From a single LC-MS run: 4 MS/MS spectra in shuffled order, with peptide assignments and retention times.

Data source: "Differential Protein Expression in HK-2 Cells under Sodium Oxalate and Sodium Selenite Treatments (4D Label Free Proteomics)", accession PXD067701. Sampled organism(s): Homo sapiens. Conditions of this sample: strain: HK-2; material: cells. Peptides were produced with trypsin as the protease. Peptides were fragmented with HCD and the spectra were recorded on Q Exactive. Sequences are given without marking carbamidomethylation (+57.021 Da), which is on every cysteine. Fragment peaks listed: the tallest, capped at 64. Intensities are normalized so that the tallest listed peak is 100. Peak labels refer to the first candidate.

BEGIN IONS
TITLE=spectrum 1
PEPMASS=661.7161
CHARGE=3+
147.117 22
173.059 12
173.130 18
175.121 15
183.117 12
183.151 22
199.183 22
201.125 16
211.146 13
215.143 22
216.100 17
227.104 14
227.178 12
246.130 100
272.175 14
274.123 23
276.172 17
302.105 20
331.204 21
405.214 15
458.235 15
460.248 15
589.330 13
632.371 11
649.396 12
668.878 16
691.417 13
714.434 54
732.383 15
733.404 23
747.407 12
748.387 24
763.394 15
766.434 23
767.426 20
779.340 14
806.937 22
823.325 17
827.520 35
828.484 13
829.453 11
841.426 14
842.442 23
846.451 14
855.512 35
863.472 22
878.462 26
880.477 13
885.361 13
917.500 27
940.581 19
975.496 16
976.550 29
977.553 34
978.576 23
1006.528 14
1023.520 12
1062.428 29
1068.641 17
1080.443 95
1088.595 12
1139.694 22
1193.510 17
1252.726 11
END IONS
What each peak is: 175.121 (y1), 272.175 (y2), 714.434 (y7), 827.520 (y8), 940.581 (y9), 1068.641 (y10), 1139.694 (y11), 691.417 (y13^2+), 855.512 (y16^2+), 274.123 (b2), 246.130 (a2), 216.100 (internal GTG)
Possible peptides:
- CISQLELAQLIGTGVKPR: high
tR = 96.0 min

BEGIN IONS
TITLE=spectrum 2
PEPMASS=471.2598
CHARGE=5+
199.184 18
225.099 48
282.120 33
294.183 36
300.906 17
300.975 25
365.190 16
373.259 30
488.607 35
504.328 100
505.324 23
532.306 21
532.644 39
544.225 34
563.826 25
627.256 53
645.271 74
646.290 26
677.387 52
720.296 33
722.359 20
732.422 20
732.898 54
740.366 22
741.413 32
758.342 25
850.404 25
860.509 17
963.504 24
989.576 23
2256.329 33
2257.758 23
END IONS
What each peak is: 294.183 (y2), 504.328 (y4), 373.259 (y6^2+), 860.509 (y7), 989.576 (y8), 563.826 (y9^2+), 677.387 (y11^2+), 741.413 (y12^2+), 532.306 (y13^3+), 225.099 (b2), 282.120 (b3), 544.225 (b5), 645.271 (b6), 758.342 (b7), 732.422 (y12-H2O^2+), 732.898 (y12-NH3^2+), 627.256 (b6-H2O), 532.644 (y13^3+ isotope)
Possible peptides:
- SHGFDTLLQNLHEDLKPLFK: high
tR = 123.1 min

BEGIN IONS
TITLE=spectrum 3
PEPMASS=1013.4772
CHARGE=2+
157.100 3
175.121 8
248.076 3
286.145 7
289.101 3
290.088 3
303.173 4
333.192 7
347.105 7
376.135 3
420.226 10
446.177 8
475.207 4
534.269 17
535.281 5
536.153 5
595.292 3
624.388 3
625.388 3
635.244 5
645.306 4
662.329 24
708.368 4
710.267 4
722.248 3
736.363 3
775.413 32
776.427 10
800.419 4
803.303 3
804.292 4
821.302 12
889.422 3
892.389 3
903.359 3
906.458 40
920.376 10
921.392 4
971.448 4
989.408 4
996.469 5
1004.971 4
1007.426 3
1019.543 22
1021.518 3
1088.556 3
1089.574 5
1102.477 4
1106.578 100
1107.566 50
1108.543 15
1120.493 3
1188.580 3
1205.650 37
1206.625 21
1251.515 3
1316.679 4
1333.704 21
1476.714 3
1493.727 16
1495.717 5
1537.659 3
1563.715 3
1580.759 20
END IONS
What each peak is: 175.121 (y1), 333.192 (y3), 420.226 (y4), 534.269 (y5), 662.329 (y6), 775.413 (y7), 906.458 (y8), 1019.543 (y9), 1106.578 (y10), 1205.650 (y11), 1333.704 (y12), 1493.727 (y13), 1580.759 (y14), 157.100 (b2), 286.145 (b3), 446.177 (b4), 821.302 (b7), 920.376 (b8), 1120.493 (b10), 645.306 (y6-NH3), 889.422 (y8-NH3), 1088.556 (y10-H2O), 1316.679 (y12-NH3), 1476.714 (y13-NH3), 1102.477 (b10-H2O), 1004.971 (prec-NH3^2+), 289.101 (internal CQ), 347.105 (internal GEC), 376.135 (internal SCQ), 475.207 (internal SCQV)
Possible peptides:
- VGECSCQVSLMLQNSSAR: high
tR = 41.8 min

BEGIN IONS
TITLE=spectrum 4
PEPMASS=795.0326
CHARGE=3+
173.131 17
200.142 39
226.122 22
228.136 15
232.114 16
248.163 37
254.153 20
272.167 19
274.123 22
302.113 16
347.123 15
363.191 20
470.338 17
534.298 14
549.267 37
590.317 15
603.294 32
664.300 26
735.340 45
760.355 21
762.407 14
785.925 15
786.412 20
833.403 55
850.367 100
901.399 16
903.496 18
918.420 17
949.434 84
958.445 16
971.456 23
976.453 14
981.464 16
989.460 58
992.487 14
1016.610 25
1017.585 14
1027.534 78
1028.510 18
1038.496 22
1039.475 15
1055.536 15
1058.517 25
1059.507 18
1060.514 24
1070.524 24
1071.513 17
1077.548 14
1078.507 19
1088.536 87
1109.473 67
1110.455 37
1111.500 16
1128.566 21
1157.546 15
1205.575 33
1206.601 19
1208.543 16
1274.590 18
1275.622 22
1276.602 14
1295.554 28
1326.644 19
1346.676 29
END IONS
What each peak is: 248.163 (y2), 363.191 (y3), 549.267 (y4), 664.300 (y5), 735.340 (y6), 850.367 (y7), 949.434 (y8), 1109.473 (y9), 1295.554 (y10), 272.167 (b3), 760.355 (b7), 918.420 (b9), 989.460 (b10), 1088.536 (b11), 1274.590 (b12), 254.153 (b3-H2O), 971.456 (b10-H2O), 1070.524 (b11-H2O), 228.136 (internal GAV), 347.123 (internal WC)
Possible peptides:
- LGTYMGHTGAVWCVDADWDTK: high
tR = 72.5 min